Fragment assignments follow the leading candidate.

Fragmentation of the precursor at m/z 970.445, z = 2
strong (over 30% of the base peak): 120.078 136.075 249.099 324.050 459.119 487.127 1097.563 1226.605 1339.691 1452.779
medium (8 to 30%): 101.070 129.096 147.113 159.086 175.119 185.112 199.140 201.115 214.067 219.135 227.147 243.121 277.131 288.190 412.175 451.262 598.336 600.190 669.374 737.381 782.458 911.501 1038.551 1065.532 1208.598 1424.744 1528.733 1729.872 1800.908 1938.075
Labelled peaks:
immonium Y: 136.08
immonium F: 120.08
y5: 737.38
y1: 147.11
Candidates:
* TMYPSFM[Oxidation]ESIWWAFK, probability 0.35
* TM[Oxidation]YPSFMESIWWAFK, probability 0.20

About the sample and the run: Digestion: trypsin.